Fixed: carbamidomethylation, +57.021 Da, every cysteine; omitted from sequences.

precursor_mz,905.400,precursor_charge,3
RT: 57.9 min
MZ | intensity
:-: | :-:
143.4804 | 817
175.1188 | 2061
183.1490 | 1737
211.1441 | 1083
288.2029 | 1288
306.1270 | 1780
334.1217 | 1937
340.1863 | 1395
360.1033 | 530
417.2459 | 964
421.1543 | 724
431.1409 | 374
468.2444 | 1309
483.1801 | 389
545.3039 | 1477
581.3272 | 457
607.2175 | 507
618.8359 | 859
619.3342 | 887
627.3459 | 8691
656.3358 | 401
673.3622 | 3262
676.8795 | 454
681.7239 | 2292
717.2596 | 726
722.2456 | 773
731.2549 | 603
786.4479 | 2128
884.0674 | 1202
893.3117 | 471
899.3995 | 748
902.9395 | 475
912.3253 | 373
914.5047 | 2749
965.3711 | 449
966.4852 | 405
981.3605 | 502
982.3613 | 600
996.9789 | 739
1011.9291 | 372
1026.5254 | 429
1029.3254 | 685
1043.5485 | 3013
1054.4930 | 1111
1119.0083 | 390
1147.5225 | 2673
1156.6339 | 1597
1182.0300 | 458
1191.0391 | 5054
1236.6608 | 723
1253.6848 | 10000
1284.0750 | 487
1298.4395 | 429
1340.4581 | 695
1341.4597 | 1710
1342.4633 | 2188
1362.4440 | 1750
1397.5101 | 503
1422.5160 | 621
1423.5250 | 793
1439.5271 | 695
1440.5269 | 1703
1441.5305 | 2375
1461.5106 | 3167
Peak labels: y1 = 175.1188, y2 = 288.2029, y3 = 417.2459, y4 = 545.3039, y5 = 673.3622, y6 = 786.4479, y7 = 914.5047, y8 = 1043.5485, y9 = 1156.6339, y10 = 1253.6848, y10++ = 627.3459, y11++ = 676.8795, y15++ = 902.9395, y17++ = 996.9789, y18++ = 1054.4930, y19++ = 1119.0083, y20++ = 1147.5225, y21++ = 1191.0391, y22++ = 1284.0750, b2 = 334.1217, b3 = 421.1543, b5 = 607.2175, b6 = 722.2456, b9 = 981.3605, b12 = 1362.4440, b13 = 1461.5106, y5-NH3 = 656.3358, y8-NH3 = 1026.5254, y10-NH3 = 1236.6608, y10-NH3++ = 618.8359, y21-H2O++ = 1182.0300, b12-CH4SO = 1298.4395, b13-CH4SO = 1397.5101, a2 = 306.1270, parent-CH4SO+++ = 884.0674, parent-H2O+++ = 899.3995, internal PL-CO = 183.1490, internal PL = 211.1441, internal PLE = 340.1863, internal PLEQ = 468.2444, internal PLEQI = 581.3272, y10-NH3++ iso1 = 619.3342, b9 iso1 = 982.3613
Proposed sequence: M[Oxidation]WSGEDSTAEDDVPLEQIQQEIR with a sodium ion in place of a proton (+21.982 Da) (unlocalised)
Confidence in the match: 75%
Competing matches: MW[Oxidation]SGEDSTAEDDVPLEQIQQEIR, carrying a sodium ion in place of a proton (+21.982 Da) at an undetermined site - 15%
Measured neutral mass: 2713.178 Da

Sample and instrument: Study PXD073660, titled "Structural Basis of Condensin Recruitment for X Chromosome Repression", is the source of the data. Species sampled: Caenorhabditis elegans. The sample: treatment: BS3 cross-linking; dose: 0.5 mM BS3; extract: in-gel trypsin digest of cross-linked bands. Proteins were digested with trypsin. The mass spectrometer used for acquisition was Orbitrap Ascend.